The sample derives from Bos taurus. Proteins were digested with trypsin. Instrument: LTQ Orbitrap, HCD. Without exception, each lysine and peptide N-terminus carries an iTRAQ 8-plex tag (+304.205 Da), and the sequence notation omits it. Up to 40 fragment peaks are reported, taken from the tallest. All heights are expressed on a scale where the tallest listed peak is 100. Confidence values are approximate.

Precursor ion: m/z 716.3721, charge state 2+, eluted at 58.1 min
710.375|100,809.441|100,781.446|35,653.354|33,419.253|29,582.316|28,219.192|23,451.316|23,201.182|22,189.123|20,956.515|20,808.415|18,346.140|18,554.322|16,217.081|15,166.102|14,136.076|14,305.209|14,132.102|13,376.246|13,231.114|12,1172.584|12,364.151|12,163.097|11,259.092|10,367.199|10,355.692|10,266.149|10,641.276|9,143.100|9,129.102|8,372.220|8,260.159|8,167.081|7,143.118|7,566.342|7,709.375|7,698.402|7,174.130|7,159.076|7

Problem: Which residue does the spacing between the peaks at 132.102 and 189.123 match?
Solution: A residue mass of 57.021, that of glycine (G), matches the observed gap of 57.021.

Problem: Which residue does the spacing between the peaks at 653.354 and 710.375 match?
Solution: The observed gap, 57.021, agrees with the residue mass of glycine (G), 57.021.

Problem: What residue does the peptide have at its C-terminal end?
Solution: Leucine or isoleucine [L/I].

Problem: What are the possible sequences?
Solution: NYAGVFTDAGL (prob. 99%)

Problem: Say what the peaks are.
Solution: {"132.102": "y1", "189.123": "y2", "260.159": "y3", "419.253": "b1", "582.316": "b2", "653.354": "b3", "710.375": "b4", "809.441": "b5", "956.515": "b6", "1172.584": "b8", "554.322": "a2", "781.446": "a5", "217.081": "TD internal", "346.140": "FTD-H2O internal", "364.151": "FTD internal", "136.076": "imm. Y", "305.209": "tag ion"}

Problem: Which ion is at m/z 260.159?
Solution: m/z 260.159, ion y3, the last 3 residues (AGL), charge 1+.

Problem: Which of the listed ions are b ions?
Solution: b1, b2, b3, b4, b5, b6 and b8.

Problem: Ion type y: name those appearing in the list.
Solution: y1, y2 and y3.